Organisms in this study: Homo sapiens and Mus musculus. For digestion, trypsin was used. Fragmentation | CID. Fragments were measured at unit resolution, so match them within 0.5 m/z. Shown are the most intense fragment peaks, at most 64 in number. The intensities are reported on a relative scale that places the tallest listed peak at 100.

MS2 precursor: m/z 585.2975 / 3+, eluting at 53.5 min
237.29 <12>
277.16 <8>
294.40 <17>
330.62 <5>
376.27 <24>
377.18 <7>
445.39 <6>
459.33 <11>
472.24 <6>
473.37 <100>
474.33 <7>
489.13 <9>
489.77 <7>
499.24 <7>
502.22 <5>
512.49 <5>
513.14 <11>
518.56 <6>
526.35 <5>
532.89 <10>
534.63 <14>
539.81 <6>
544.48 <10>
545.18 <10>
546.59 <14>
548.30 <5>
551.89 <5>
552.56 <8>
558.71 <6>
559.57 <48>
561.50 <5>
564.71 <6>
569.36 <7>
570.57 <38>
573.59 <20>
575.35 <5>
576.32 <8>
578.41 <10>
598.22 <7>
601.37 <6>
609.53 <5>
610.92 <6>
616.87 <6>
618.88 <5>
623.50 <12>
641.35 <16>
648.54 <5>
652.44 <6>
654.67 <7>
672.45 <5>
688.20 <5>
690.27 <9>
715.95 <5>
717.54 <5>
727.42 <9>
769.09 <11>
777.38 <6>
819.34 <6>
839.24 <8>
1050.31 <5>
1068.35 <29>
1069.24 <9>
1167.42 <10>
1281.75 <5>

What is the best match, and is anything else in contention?
VTWDSTFC[Carbamidomethyl]AVNPK[TMT6plex], near certain

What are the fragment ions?
y2^2 237.29; y3^2 294.40; y1 376.27; y1 M+1 377.18; y6^2 459.33; y2 473.37; y2 M+1 474.33; b8^2 499.24; b4 502.22; y7^2 532.89; b9^2 534.63; y3-H2O 569.36; b11^2 641.35; b6 690.27; y11^2 777.38; b9 1068.35; b9 M+1 1069.24; b10 1167.42

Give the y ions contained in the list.
y1, y2, y3, y6, y7 and y11.

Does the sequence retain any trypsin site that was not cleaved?
It has none.

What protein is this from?
Coronin-1B (CORO1B, Q9BR76, Homo sapiens), residues 34 to 46 (not unique: other genes encoding it, 1).